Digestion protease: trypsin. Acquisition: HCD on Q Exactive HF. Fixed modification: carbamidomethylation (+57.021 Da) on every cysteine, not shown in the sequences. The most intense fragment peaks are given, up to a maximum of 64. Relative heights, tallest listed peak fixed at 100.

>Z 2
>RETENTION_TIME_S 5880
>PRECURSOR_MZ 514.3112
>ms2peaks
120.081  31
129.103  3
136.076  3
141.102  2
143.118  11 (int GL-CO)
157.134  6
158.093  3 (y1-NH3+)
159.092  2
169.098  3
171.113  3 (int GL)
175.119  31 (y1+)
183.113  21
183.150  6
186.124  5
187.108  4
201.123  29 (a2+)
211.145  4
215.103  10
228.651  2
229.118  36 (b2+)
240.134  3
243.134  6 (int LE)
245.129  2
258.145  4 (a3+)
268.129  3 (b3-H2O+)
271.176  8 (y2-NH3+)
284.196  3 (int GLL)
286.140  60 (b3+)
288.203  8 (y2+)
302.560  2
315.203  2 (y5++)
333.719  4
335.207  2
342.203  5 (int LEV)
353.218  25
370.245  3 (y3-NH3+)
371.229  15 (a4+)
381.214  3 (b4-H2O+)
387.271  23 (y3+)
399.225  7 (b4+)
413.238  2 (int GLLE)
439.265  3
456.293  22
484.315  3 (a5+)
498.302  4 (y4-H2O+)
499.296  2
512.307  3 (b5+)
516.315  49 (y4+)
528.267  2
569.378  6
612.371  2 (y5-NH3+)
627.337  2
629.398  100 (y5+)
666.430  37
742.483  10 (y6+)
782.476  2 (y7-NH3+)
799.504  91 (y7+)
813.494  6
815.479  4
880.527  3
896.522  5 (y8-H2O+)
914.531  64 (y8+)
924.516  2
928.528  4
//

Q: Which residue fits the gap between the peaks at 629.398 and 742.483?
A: Gap 113.085: leucine or isoleucine (L/I), residue mass 113.084.

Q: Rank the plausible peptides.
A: LDGLLEVIR
Conf.: 99%